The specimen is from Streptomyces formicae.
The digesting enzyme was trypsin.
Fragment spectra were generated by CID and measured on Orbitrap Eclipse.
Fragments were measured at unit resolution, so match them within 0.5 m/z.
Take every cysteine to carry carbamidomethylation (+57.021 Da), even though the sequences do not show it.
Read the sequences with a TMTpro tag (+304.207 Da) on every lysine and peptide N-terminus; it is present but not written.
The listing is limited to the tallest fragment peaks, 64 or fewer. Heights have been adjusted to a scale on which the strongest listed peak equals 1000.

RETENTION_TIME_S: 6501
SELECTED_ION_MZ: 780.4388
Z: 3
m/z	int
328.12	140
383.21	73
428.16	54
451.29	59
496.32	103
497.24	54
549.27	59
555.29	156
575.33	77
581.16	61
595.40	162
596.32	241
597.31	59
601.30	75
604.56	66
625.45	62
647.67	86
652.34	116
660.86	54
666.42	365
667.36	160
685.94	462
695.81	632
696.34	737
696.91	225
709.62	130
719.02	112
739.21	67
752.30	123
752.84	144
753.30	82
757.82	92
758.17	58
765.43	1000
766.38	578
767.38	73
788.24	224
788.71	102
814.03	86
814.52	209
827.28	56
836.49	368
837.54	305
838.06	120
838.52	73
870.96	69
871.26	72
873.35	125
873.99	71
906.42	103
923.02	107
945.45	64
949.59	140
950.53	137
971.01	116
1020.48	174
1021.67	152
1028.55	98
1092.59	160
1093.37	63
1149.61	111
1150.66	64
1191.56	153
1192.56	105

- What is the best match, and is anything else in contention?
  1. EFALPDDVQALAVAVLAHR (prob. 0.99)

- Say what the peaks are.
  765.43 (y7 or b4), 696.34 (b10 2+), 836.49 (y8), 666.42 (y6), 596.32 (b8 2+), 788.24 (y15 2+ or b12 2+), 1020.48 (y10), 595.40 (y5), 667.36 (y6 isotope), 1092.59 (b7), 1191.56 (b8), 949.59 (y9), 752.30 (b11 2+), 652.34 (b3), 1192.56 (b8 isotope), 496.32 (y4), 575.33 (y11 2+), 870.96 (y17-H2O 2+)

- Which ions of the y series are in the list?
  y4, y5, y6, y8, y9, y10 and y11.